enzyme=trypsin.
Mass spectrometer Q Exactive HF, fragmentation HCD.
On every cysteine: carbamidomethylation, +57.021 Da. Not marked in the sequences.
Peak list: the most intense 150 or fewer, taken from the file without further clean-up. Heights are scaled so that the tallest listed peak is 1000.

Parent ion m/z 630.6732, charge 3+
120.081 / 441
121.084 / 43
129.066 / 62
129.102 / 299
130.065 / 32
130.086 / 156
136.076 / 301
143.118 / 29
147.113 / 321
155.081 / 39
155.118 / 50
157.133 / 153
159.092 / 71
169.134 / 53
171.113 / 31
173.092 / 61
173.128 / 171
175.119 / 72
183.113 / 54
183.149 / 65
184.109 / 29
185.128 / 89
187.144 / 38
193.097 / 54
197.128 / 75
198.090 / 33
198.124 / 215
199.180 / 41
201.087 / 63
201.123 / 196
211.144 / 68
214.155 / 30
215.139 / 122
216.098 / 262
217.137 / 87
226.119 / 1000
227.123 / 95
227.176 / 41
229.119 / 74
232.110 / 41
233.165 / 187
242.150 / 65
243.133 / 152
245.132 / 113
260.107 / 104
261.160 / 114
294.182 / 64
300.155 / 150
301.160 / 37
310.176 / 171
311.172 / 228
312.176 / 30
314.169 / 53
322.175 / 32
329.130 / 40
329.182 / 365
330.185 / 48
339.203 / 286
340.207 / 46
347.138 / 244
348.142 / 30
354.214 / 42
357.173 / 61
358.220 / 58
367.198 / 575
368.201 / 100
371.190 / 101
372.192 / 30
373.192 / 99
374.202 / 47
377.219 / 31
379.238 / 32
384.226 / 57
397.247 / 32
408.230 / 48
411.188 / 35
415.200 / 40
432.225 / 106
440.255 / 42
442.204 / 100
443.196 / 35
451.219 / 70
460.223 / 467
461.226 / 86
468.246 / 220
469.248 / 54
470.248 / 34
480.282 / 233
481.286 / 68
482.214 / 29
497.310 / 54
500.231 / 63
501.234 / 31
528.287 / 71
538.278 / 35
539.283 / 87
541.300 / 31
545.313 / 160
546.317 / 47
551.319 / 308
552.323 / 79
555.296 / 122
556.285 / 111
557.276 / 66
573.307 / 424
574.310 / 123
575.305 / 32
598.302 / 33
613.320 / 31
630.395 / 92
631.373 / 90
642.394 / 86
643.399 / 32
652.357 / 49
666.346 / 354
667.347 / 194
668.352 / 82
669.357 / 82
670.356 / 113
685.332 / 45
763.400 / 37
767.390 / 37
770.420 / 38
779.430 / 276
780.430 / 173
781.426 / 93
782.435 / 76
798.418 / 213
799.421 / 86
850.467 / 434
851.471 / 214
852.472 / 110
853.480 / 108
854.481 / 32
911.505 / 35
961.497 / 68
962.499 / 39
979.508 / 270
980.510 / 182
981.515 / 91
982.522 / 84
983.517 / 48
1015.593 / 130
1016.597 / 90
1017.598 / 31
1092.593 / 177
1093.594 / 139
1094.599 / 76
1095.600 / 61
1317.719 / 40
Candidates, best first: {"LSQMLPQLEALDAIGYK": 0.99}
Modified residues: none; Monoisotopic mass: 1888.9968 Da; Share of listed intensity explained: 78%; Backbone bonds with an ion: 15 of 16; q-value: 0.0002; Measured neutral mass: 1888.998 Da; Order not fixed by the main ion series: L1-S2
Annotation:
129.102 y1-H2O
130.086 y1-NH3
136.076 Imm-Y
143.118 internal IG-CO
147.113 y1
157.133 internal AL-CO
171.113 internal IG
173.092 internal EA-CO
173.128 a2
183.113 b2-H2O
183.149 internal LP-CO
185.128 internal AL
198.124 internal PQ-CO
201.087 internal EA
201.123 b2
211.144 internal LP
214.155 internal QL-CO
215.139 internal LE-CO
216.098 internal SQ
217.137 internal ML-CO
226.119 internal PQ
227.123 internal PQ isotope
229.119 internal LD
232.110 internal QM-CO
242.150 internal QL
243.133 internal LE
245.132 internal ML
260.107 internal QM
300.155 internal ALD
301.160 internal ALD isotope
310.176 y2
311.172 b3-H2O
312.176 b3-H2O isotope
314.169 internal LEA
329.130 internal SQM-H2O
329.182 b3
330.185 b3 isotope
339.203 internal LPQ
340.207 internal LPQ isotope
347.138 internal SQM
348.142 internal SQM isotope
367.198 y3
368.201 y3 isotope
371.190 internal QLE
372.192 internal QLE isotope
373.192 internal QML
432.225 a4
443.196 b4-NH3
460.223 b4
461.226 b4 isotope
468.246 internal PQLE
469.248 internal PQLE isotope
470.248 internal PQLE 2nd isotope
480.282 y4
481.286 y4 isotope
539.283 internal PQLEA
545.313 a5
546.317 a5 isotope
551.319 y5
552.323 y5 isotope
555.296 b5-H2O
556.285 b5-NH3
573.307 b5
574.310 b5 isotope
666.346 y6
667.347 y6 isotope
668.352 y6 2nd isotope
670.356 b6
770.420 a7
779.430 y7
780.430 y7 isotope
798.418 b7
799.421 b7 isotope
850.467 y8
851.471 y8 isotope
852.472 y8 2nd isotope
853.480 y8 3rd isotope
911.505 b8
961.497 y9-H2O
962.499 y9-H2O isotope
979.508 y9
980.510 y9 isotope
981.515 y9 2nd isotope
982.522 y9 3rd isotope
1092.593 y10
1093.594 y10 isotope
1094.599 y10 2nd isotope
1095.600 y10 3rd isotope